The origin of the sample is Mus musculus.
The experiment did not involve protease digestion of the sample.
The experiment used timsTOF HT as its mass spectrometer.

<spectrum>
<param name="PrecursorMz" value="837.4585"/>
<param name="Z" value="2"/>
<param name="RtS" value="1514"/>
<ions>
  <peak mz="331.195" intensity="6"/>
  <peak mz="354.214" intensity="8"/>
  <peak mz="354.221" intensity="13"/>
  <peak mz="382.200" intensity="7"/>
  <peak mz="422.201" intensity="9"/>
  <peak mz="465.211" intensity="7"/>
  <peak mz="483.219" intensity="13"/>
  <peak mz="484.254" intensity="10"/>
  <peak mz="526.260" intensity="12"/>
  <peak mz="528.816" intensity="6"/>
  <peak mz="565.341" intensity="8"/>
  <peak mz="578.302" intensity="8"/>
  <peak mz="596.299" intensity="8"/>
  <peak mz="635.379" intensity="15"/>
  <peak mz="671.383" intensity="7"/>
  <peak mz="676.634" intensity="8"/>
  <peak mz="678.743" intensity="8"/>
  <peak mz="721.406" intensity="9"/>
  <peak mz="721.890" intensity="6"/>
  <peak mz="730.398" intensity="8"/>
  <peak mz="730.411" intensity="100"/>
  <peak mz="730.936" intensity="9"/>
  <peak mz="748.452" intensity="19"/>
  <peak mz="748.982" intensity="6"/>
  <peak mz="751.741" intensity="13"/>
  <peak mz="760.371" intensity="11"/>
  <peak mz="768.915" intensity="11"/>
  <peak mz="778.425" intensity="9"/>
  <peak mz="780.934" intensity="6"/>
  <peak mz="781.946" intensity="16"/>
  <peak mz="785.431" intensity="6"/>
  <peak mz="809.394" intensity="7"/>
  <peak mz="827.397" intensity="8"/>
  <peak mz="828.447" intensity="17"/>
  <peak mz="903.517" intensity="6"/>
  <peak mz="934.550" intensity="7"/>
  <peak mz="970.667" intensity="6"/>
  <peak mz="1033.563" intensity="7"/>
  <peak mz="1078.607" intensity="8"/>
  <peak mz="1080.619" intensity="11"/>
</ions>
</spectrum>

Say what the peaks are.
ion	m/z
y6+	635.379
y7+	748.452
y9+	934.550
y11+	1078.607
y15++	730.411
y16++	780.934
b5+	483.219
b6+	596.299
b9+	827.397
y3-H2O+	331.195
y15-H2O++	721.406
y15-NH3++	721.890
b5-H2O+	465.211
b6-H2O+	578.302
b9-H2O+	809.394
b16-H2O++	768.915
p-H2O++	828.447
PGNLGS internal	526.260

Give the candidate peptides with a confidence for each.
(+42.01)-ATPGNLGSSVLASKTKT
Est. probability: 99%

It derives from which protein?
Phosphatidylinositol 5-phosphate 4-kinase type-2 alpha (Pip4k2a, O70172), residues 2 to 18.

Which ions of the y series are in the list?
y6, y7, y9, y11, y15 and y16.

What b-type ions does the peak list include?
b5, b6 and b9.

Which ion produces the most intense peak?
m/z 730.411 corresponds to y15++, i.e. the last 15 residues (PGNLGSSVLASKTKT), charge 2+.